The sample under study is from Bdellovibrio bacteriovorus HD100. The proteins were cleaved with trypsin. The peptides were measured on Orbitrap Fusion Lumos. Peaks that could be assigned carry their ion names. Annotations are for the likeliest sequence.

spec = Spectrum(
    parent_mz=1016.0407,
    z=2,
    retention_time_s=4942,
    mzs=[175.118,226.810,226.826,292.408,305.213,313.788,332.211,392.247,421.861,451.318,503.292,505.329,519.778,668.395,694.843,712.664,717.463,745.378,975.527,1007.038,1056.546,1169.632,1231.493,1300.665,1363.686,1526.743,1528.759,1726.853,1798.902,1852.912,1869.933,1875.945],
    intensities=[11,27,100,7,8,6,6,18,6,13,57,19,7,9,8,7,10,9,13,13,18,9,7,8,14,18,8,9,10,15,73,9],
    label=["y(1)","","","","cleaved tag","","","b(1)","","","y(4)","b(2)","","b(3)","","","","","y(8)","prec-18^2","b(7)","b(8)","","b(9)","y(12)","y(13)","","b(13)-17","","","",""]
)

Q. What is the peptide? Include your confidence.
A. (tmtpro)-SLYGTTEIMLDQSIR 0.99

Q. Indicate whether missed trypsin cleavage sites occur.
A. Missed cleavages: none.

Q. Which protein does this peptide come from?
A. Putative serine protease (Bd2535, Q6MK75), residues 185 to 199.

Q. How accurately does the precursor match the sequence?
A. Calculated m/z: 1016.0412; error: -0.5 ppm.

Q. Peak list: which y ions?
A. y1, y4, y8, y12 and y13.